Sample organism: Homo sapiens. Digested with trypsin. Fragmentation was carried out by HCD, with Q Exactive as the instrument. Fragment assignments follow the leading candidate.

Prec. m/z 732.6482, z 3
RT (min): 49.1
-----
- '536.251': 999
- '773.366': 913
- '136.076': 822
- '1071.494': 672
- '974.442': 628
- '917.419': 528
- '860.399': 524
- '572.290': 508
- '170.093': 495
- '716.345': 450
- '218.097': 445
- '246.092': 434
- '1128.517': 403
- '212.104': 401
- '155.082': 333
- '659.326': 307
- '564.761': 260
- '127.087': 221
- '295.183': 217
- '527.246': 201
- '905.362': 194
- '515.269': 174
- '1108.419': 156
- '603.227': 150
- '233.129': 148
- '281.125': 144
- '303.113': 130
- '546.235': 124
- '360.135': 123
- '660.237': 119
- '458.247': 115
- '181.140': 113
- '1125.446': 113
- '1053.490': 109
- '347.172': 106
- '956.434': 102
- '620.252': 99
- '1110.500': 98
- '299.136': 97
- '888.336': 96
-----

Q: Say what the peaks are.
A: y1 = 181.14 | y3 = 295.18 | y4 = 458.25 | y5 = 515.27 | y6 = 572.29 | y7 = 659.33 | y8 = 716.35 | y9 = 773.37 | y10 = 860.40 | y11 = 917.42 | y12 = 974.44 | y13 = 1071.49 | y13++ = 536.25 | y14 = 1128.52 | y14++ = 564.76 | b2 = 246.09 | b3 = 303.11 | b4 = 360.14 | b6 = 620.25 | b10 = 905.36 | b12 = 1125.45 | y12-H2O = 956.43 | y13-H2O = 1053.49 | y13-H2O++ = 527.25 | y14-H2O = 1110.50 | b6-NH3 = 603.23 | b10-NH3 = 888.34 | b12-NH3 = 1108.42 | a2 = 218.10 | int GP-CO = 127.09 | int GP = 155.08 | int GGP = 212.10 | int PGGS = 299.14 | int PYGGGN = 546.24 | imm(Y) = 136.08

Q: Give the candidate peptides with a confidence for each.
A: NMGGPYGGGNYGPGGSGGSGGYGGR[+6.0201] [near certain, 99%]

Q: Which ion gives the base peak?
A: Identity of m/z 536.251: y13++ - the last 13 residues (PGGSGGSGGYGGR), charge 2+.

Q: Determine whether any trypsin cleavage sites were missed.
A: Missed sites: 0.